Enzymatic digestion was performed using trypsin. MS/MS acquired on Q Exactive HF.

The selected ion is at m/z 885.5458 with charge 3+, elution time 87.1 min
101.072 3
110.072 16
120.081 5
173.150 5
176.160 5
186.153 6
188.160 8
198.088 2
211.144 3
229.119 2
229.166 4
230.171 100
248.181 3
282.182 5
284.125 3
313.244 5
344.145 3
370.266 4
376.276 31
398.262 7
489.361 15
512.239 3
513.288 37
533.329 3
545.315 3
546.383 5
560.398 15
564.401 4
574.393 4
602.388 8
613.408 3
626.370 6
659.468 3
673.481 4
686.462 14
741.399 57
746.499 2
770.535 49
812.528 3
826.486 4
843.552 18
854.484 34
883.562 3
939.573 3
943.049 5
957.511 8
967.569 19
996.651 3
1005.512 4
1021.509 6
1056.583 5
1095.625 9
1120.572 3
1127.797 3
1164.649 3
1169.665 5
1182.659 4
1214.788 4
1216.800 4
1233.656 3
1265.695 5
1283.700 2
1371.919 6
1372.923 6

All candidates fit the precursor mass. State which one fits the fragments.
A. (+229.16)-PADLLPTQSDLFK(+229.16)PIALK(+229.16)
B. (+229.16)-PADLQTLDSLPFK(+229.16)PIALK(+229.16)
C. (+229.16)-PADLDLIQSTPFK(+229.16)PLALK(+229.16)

Which one? C, (+229.16)-PADLDLIQSTPFK(+229.16)PLALK(+229.16). Tally of matched b and y ions: 11 for A, 14 for B and 19 for C.

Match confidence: secure, 99%
Ions assigned:
230.171 → whole tag
741.399 → b5
770.535 → y5
513.288 → b3
854.484 → b6
376.276 → y1
967.569 → b7
489.361 → y2
560.398 → y3
686.462 → y8^2
1095.625 → b8
602.388 → PFK(+229.16) internal
398.262 → b2
1372.923 → y8+i
626.370 → b4
1371.919 → y8
943.049 → b13^2
120.081 → F immonium
282.182 → PLA internal
1265.695 → b10-H2O
564.401 → y6^2
673.481 → y4
826.486 → a6
370.266 → a2
1182.659 → b9
812.528 → PFK(+229.16)PL internal
1164.649 → b9-H2O
101.072 → Q immonium
1127.797 → y6
883.562 → PFK(+229.16)PLA internal
211.144 → PL internal
939.573 → a7
344.145 → DLD internal
1283.700 → b10
229.119 → DL internal